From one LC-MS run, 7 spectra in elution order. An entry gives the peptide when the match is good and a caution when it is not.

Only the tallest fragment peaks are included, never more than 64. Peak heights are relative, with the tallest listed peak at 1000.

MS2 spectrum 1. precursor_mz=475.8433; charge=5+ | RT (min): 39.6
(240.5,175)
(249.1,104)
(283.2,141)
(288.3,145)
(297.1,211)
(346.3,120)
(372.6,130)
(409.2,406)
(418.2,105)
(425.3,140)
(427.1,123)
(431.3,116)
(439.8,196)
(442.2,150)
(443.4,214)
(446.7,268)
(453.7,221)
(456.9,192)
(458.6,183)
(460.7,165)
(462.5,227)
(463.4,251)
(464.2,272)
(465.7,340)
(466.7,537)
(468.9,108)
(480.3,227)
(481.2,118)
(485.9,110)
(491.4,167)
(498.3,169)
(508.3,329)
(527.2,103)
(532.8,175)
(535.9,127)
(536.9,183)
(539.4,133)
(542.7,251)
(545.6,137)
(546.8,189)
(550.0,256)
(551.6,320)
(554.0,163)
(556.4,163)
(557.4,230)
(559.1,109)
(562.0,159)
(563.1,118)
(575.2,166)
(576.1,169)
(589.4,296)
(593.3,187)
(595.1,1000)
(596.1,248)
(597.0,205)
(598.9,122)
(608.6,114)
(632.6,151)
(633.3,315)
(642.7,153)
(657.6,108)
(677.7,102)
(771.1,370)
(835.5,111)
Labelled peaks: y(2) +LR = 288.3; y(3) +H = 425.3; y(9)++ = 598.9; y(10)++ +S = 642.7; y(12)++ +EQ = 771.1; y(14)+++ +LE = 595.1; b(3) +RDH = 409.2; b(4) +A = 480.3; b(5) +L = 593.3; b(9)++ = 546.8; b(7) or y(13)++ = 835.5
Proposed sequence: RDHALLEEQSK[Carbamidomethyl]QQSNEHLR
Probability: 40%
Alternatives: RDHALLEE[Carbamidomethyl]QSKQQSNEHLR (prob. 20%); RDHALLEEQSKQQSNE[Carbamidomethyl]HLR (prob. 5%)
These differ only in where the modification sits.

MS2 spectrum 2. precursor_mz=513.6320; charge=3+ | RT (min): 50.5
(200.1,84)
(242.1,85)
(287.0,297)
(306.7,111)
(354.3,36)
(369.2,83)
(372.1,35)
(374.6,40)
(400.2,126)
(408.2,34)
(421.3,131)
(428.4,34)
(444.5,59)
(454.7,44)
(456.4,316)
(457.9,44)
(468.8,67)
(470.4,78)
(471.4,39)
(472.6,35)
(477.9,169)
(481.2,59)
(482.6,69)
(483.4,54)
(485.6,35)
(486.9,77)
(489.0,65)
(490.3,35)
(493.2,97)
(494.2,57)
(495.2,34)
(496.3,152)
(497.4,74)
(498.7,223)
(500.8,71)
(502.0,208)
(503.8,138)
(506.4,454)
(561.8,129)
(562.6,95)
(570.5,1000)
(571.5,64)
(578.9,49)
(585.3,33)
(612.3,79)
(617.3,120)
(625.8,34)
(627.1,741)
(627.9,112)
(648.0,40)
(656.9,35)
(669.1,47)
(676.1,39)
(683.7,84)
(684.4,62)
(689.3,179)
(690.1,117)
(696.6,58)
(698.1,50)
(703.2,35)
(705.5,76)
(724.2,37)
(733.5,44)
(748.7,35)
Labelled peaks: y(5) = 612.3; y(5)++ = 306.7; y(7)++ +TK = 421.3; y(8)++ +I = 477.9; y(9)++ +G = 506.4; y(10)++ +Q = 570.5; y(11)++ +I = 627.1; y(12)++ +N = 683.7; y(12)+++ = 456.4; b(2) +[Carbamidomethyl]-DN = 287.0; b(5) +IQG = 585.3; b(9)-H2O++ = 503.8; a(3) = 372.1; b(7)++ or b(3) = 400.2
Proposed sequence: [Carbamidomethyl]-DNIQGITKPAIRR
Probability: 80%
Alternatives: D[Carbamidomethyl]NIQGITKPAIRR (prob. 10%)
These differ only in where the modification sits.

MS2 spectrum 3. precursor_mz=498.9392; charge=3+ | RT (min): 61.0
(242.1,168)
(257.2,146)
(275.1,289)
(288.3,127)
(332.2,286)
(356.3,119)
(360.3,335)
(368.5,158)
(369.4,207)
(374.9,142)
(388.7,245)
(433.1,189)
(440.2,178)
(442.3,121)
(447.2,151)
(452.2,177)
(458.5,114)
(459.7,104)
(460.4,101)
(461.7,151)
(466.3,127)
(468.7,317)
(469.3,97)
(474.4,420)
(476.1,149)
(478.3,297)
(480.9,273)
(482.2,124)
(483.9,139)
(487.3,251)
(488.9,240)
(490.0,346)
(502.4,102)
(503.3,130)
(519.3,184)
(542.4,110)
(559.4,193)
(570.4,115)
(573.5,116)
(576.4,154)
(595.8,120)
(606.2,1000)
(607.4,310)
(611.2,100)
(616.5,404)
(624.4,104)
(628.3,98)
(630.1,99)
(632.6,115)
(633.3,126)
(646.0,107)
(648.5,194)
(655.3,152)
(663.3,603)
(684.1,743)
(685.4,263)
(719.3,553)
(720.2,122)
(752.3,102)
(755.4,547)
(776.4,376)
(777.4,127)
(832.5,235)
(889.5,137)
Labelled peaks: -
Proposed sequence: unknown

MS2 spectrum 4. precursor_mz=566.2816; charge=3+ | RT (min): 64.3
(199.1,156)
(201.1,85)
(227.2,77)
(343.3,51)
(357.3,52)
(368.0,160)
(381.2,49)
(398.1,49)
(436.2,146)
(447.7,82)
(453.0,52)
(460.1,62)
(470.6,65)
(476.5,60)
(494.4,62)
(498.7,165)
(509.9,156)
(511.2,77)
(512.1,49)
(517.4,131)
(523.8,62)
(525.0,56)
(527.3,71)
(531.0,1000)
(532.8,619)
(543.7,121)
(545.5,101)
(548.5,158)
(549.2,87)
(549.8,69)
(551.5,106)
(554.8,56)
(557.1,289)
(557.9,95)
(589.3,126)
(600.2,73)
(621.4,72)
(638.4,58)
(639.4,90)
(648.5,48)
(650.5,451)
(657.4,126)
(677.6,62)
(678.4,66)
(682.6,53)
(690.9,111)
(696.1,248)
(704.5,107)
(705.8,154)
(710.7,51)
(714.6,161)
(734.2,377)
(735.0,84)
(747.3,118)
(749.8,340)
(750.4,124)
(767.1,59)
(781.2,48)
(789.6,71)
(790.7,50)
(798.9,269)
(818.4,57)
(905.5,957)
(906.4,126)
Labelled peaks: y(4) = 436.2; y(5) +K[Carbamidomethyl] = 621.4; y(6) +L = 734.2; y(9)++ +ASE = 511.2; y(11)++ +YD = 650.5; y(12)++ +Q = 714.6; y(13)++ +A = 749.8; y(14)++ +P = 798.9; y(14)+++ = 532.8; b(2) +TP = 199.1; b(4) +AQ = 398.1; b(7) +YDA = 747.3; b(4)-NH3 = 381.2
Proposed sequence: TPAQYDASELK[Carbamidomethyl]ASMK
Probability: 55%
Alternatives: TPAQYDASELKASM[Carbamidomethyl]K (prob. 10%)
These differ only in where the modification sits.

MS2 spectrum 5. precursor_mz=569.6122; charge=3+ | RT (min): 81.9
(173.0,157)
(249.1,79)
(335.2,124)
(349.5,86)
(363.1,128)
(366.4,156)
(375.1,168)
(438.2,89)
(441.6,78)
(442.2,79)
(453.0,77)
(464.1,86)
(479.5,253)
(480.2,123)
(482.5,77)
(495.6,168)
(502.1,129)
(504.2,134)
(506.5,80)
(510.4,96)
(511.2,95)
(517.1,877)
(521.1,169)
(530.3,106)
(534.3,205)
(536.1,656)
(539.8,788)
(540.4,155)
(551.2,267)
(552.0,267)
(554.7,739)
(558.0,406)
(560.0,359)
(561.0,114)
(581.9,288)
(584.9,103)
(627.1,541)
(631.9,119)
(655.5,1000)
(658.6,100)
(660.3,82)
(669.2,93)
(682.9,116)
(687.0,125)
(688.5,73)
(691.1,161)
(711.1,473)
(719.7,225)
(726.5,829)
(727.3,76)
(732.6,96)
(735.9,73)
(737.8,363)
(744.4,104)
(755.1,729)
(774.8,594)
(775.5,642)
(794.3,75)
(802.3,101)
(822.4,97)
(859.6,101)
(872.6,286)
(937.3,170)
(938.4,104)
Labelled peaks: y(2) +M[Carbamidomethyl]K = 335.2; y(6) = 732.6; y(10)++ = 581.9; y(11)++ +F = 655.5; y(12)++ +Q = 719.7; y(13)++ +A = 755.1; b(6) = 660.3; b(7)++ +A = 366.4; b(13)++ = 687.0; y(14)-H2O++ = 794.3; y(14)+++ or b(10)-H2O++ = 536.1
Proposed sequence: TPAQFDADELRGAM[Carbamidomethyl]K
Probability: 55%
Alternatives: TPAQFDADELRGAMK[Carbamidomethyl] (prob. 10%)
These differ only in where the modification sits.

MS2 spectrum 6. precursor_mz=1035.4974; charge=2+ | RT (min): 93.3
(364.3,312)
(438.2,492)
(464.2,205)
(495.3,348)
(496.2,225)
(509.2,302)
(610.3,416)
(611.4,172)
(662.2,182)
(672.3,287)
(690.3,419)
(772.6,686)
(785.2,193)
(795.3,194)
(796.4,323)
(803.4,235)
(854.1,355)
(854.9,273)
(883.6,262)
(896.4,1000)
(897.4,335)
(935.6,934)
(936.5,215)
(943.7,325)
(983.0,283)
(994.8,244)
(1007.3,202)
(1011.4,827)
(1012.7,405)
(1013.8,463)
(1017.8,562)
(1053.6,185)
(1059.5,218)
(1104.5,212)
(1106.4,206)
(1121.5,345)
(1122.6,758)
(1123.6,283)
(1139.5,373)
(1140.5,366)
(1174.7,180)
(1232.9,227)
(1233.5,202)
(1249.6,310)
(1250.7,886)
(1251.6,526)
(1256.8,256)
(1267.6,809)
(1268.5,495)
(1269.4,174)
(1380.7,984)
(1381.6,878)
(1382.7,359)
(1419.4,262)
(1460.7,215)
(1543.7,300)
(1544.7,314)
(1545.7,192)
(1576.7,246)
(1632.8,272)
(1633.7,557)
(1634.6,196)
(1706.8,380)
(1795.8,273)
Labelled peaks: y(3) +YQK = 438.2; y(5) +GD = 610.3; y(6) +K[Carbamidomethyl] = 795.3; y(7) +T = 896.4; y(8) +D = 1011.4; y(9) +Q = 1139.5; y(10) +Q = 1267.6; y(11) +I = 1380.7; y(12) +Y = 1543.7; y(12)++ = 772.6; y(13) +Y = 1706.8; y(13)++ = 854.1; y(14)++ +Y = 935.6; b(3) +SLY = 364.3; b(5) +YY = 690.3; b(6) +I = 803.4; b(8) +QQ = 1059.5; b(9) +D = 1174.7; b(11) +TK[Carbamidomethyl] = 1460.7; b(13) +GD = 1632.8; b(14) +Y = 1795.8; y(15)-H2O++ = 983.0; b(4)-H2O = 509.2; b(5)-H2O = 672.3; b(6)-H2O = 785.2; a(5) = 662.2; y(5) iso1 = 611.4; y(7) iso1 = 897.4; y(10) iso1 = 1268.5; y(11) iso1 = 1381.6; y(12) iso1 = 1544.7
Proposed sequence: SLYYYIQQDTK[Carbamidomethyl]GDYQK
Probability: 70%

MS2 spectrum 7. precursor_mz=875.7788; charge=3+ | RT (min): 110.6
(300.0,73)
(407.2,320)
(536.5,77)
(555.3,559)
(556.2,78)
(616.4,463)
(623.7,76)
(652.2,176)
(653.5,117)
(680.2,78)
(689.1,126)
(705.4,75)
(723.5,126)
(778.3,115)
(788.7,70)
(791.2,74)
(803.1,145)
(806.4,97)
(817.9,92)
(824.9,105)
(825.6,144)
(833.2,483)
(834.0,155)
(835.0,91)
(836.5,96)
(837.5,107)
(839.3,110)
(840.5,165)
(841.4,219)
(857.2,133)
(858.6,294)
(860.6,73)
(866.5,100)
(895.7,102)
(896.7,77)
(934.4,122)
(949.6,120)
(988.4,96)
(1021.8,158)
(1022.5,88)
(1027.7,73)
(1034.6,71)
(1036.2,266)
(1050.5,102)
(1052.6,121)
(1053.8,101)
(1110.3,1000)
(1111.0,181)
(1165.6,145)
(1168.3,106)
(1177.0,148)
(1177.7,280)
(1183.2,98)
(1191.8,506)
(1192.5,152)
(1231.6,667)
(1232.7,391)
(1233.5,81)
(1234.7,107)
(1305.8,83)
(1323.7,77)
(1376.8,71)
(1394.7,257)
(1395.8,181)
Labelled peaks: y(3) +YPK = 407.2; y(7) = 806.4; y(8) +Q = 934.4; y(11) +PIS = 1231.6; y(16)++ = 839.3; y(17)++ +L = 895.7; y(20)++ +PAI = 1036.2; y(23)++ +PAN = 1177.0; b(6) = 555.3; b(7) +P = 652.2; b(9) +AI = 836.5; b(10) +L = 949.6; b(12) +SE = 1165.6; b(14) +AS = 1323.7; b(15) +A = 1394.7; b(17)++ +PI = 803.1; b(23)++ = 1110.3; b(24)++ +Y = 1191.8; b(8)-H2O = 705.4; b(14)-H2O++ = 653.5; b(15)-H2O = 1376.8; b(18)-H2O++ = 837.5; y(11)++ or y(5)-H2O = 616.4; b(6) iso1 = 556.2; y(11) iso1 = 1232.7; b(15) iso1 = 1395.8
Proposed sequence: SANPANPAILSEASAPISQDGNLYPK
Probability: 99%
Error: +2.4 ppm

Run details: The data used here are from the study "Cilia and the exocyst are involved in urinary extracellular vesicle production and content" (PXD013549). The sample is from Canis lupus familiaris. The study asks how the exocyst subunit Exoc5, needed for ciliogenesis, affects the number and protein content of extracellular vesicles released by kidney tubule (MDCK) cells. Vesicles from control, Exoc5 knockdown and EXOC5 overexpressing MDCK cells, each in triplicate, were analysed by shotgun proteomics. EVs from conditioned medium isolated by differential ultracentrifugation (143,000 x g); reduced, alkylated, trypsin-digested with deoxycholate, Strata-X cleanup; nano-LC C18 5–50% acetonitrile gradient on Orbitrap Elite. The sample: strain: MDCK; material: extracellular vesicles from conditioned medium; medium: MEM with 5% exosome-depleted FBS; extract: ultracentrifugation pellet, tryptic digest. The protease here was trypsin. Spectrometer: LTQ Orbitrap Elite. Fragment tolerance: 0.5 m/z.